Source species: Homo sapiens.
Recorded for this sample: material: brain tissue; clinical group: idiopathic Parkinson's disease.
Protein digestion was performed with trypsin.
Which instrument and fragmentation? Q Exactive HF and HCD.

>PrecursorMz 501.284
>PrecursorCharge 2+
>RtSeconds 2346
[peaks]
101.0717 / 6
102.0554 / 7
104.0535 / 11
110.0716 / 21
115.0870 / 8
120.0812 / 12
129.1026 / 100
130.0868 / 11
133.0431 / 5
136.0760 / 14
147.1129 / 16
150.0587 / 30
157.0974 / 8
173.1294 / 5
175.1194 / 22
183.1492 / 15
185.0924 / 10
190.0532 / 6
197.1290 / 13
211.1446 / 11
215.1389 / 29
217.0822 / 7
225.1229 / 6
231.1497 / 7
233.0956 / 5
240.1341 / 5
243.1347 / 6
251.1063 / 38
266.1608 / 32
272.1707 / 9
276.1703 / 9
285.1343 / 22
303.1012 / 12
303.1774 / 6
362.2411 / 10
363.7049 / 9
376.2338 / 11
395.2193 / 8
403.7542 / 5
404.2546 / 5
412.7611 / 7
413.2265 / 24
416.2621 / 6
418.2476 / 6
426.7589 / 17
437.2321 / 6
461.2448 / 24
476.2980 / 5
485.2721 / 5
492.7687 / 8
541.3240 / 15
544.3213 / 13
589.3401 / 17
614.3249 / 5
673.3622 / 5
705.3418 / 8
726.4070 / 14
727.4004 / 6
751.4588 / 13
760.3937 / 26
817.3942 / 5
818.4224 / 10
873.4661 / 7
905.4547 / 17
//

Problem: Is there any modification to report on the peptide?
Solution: No reportable modification.

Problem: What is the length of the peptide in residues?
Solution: Number of residues: 8.

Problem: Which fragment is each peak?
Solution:
- 150.0587: y1 +M
- 251.1063: y2 +T
- 461.2448: y4 +PI
- 589.3401: y5 +K
- 726.4070: y6 +H
- 363.7049: y6++
- 873.4661: y7 +F
- 437.2321: y7++
- 276.1703: b2 +KF
- 413.2265: b3 +H
- 541.3240: b4 +K
- 751.4588: b6 +PI
- 376.2338: b6++
- 426.7589: b7++ +T
- 233.0956: y2-H2O
- 395.2193: b3-H2O
- 418.2476: b7-NH3++
- 492.7687: precursor-NH3++
- 476.2980: int. HKPI
- 104.0535: immonium M
- 110.0716: immonium H
- 120.0812: immonium F

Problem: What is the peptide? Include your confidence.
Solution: KFHKPITM (confident)